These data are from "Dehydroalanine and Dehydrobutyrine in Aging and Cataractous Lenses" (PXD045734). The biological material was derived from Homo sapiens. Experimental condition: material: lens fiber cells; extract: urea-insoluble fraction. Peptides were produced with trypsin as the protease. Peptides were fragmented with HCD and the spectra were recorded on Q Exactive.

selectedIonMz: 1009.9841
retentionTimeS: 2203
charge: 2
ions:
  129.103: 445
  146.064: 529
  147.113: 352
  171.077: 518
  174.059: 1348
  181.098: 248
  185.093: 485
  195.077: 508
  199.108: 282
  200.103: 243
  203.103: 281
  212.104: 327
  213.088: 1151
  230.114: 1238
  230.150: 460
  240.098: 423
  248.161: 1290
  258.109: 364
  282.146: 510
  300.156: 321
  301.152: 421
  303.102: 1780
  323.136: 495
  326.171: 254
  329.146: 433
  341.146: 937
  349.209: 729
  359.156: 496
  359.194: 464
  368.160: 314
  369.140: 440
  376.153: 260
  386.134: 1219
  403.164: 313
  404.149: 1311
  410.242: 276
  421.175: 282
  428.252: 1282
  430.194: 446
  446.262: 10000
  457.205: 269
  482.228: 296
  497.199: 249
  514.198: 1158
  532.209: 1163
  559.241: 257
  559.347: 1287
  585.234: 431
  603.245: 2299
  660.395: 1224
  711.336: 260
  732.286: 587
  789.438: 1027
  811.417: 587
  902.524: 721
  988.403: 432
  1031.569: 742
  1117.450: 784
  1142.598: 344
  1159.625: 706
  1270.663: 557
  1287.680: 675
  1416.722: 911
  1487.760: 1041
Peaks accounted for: {"y1-H2O": 129.103, "a1": 146.064, "y1": 147.113, "b1": 174.059, "int(PT-H2O)": 181.098, "int(TT-H2O)": 185.093, "int(PT)": 199.108, "int(QA)": 200.103, "int(TT)": 203.103, "int(TQ-H2O)": 212.104, "int(TQ)": 230.114, "y2-H2O": 230.150, "int(EQ-H2O)": 240.098, "y2": 248.161, "int(EQ)": 258.109, "int(PTT-H2O)": 282.146, "int(PTT)": 300.156, "int(TQA)": 301.152, "b2": 303.102, "int(QAE)": 329.146, "int(ETQ-H2O)": 341.146, "y3": 349.209, "int(ETQ)": 359.156, "a3": 376.153, "b3": 404.149, "y4-H2O": 428.252, "int(ETQA)": 430.194, "y4": 446.262, "int(QAEQ)": 457.205, "b4-H2O": 514.198, "b4": 532.209, "y5": 559.347, "b5-H2O": 585.234, "b5": 603.245, "y6": 660.395, "b6": 732.286, "y7": 789.438, "y8": 902.524, "b8": 988.403, "y9": 1031.569, "b9": 1117.450, "y10-NH3": 1142.598, "y10": 1159.625, "y11-NH3": 1270.663, "y11": 1287.680, "y12": 1416.722, "y13": 1487.760}
Sequence: [Acetyl]-METQAEQQELETLPTTK
Assignment confidence: 0.99
Formula: C84H139N21O34S
Calculated mass: 2017.9514 Da
Precursor mass error: +1.1 ppm
Organism: Homo sapiens
Order not fixed by the main ion series: none